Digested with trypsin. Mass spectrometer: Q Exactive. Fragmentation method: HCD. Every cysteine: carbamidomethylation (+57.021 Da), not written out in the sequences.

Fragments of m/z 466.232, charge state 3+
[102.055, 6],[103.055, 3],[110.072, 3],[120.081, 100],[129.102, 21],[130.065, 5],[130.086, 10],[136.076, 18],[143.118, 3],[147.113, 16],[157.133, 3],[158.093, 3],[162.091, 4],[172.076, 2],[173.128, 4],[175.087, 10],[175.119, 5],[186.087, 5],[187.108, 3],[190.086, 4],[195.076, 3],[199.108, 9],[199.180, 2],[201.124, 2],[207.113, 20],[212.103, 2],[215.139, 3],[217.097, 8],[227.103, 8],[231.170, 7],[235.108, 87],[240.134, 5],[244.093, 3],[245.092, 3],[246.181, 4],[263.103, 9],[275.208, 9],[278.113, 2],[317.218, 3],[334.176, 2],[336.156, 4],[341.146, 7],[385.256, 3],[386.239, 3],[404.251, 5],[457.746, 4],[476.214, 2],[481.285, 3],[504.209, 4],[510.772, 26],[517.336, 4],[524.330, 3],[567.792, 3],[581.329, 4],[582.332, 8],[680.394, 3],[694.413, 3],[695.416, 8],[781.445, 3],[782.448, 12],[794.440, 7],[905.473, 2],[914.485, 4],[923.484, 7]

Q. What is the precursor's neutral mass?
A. With 1.00728 as the proton mass, (m/z − 1.00728) × 3 = 1395.674 Da.

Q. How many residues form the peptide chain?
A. A total of 11 residues.

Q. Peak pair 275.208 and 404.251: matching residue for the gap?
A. The residue matching the gap of 129.043 is glutamate (E), residue mass 129.043.

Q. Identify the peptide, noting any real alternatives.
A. DFNPENYIEKK (prob. 99%)

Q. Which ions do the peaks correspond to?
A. y1 147.113, y2 275.208, y3 404.251, y4 517.336, y5 680.394, y6 794.440, y7 923.484, y8(2+) 510.772, y9(2+) 567.792, b2 263.103, y1-H2O 129.102, y1-NH3 130.086, y3-H2O 386.239, y7-H2O 905.473, b2-H2O 245.092, a2 235.108, internal-PE-CO 199.108, internal-NP 212.103, internal-PE 227.103, internal-EN 244.093, internal-NY 278.113, internal-NPE 341.146, internal-PENY 504.209, imm. E 102.055, imm. F 120.081, imm. Y 136.076

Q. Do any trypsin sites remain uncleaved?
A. 1, C-terminal to K10.

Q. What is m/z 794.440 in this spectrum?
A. The peak at m/z 794.440 belongs to y6, i.e. the last 6 residues (NYIEKK), charge 1+.

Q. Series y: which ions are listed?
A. y1, y2, y3, y4, y5, y6, y7, y8 and y9.

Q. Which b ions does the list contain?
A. b2.